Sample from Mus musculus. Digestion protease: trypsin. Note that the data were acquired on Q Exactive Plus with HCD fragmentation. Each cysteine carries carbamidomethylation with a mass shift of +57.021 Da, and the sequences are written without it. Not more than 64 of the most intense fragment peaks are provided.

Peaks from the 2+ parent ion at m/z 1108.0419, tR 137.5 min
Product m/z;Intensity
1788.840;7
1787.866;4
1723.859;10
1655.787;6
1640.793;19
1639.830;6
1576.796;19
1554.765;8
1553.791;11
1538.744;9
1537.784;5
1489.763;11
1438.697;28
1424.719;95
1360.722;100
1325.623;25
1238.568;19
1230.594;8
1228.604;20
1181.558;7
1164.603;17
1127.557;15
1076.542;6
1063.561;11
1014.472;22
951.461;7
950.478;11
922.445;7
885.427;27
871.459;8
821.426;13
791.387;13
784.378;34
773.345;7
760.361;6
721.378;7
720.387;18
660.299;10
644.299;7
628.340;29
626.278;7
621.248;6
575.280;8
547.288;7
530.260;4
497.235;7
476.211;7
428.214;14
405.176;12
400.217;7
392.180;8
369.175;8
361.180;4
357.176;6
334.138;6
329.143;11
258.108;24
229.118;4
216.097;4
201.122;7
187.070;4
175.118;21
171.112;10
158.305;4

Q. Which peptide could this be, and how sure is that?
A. AVAGEFSEPVTLETPAFM(+15.99)FR
Reliability: 99%

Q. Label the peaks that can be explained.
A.
171.112 b(2)
175.118 y(1)
258.108 int AGE
334.138 int GEF
357.176 int VAGE
400.217 a(5)
405.176 int AGEF
428.214 b(5)
547.288 a(6)
575.280 b(6)
644.299 b(7)-H2O
773.345 b(8)-H2O
784.378 y(6)
821.426 y(7)-CH4SO
885.427 y(7)
1014.472 y(8)
1063.561 y(9)-CH4SO
1127.557 y(9)
1164.603 y(10)-CH4SO
1228.604 y(10)
1360.722 y(12)-CH4SO
1424.719 y(12)
1489.763 y(13)-CH4SO
1576.796 y(14)-CH4SO
1640.793 y(14)
1723.859 y(15)-CH4SO
1787.866 y(15)

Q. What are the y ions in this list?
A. y1, y6, y7, y8, y9, y10, y12, y14 and y15.